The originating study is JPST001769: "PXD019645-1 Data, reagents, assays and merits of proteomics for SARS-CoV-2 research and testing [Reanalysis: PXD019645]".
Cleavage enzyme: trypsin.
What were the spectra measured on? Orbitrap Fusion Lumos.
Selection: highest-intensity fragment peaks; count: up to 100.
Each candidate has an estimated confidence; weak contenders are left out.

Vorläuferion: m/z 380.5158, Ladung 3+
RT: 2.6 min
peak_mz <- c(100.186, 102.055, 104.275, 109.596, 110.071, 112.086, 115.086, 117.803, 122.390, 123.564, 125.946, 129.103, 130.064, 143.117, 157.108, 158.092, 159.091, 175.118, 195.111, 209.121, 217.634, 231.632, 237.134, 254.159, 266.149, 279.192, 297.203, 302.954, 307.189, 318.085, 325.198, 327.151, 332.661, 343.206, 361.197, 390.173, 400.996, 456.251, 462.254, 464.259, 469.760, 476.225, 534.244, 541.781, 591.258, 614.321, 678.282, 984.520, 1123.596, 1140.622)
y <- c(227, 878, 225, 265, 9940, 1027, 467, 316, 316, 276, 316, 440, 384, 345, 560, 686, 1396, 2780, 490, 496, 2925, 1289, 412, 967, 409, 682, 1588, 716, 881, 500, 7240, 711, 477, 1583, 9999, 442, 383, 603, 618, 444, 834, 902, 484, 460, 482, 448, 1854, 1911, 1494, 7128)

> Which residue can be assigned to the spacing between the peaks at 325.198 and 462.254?
A gap of 137.056 fits histidine (H), residue mass 137.059.

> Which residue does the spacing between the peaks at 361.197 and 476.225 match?
The match is aspartate (D): gap 115.028, residue mass 115.027.

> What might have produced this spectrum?
RPAHSDDWR
Certainty: 0.99

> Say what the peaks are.
110.071 = immonium H; 112.086 = immonium R-17; 157.108 = y1-18; 158.092 = y1-17; 159.091 = immonium W; 175.118 = y1; 231.632 = b4(2+); 237.134 = b2-17; 254.159 = b2; 297.203 = a3; 307.189 = b3-18; 325.198 = b3; 332.661 = b6(2+); 361.197 = y2; 390.173 = b7(2+); 462.254 = b4; 476.225 = y3; 678.282 = y5

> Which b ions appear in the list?
b2, b3, b4, b6 and b7.

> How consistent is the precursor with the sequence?
The computed m/z is 380.5162; the error is therefore -1.1 ppm.

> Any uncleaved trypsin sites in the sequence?
None were missed.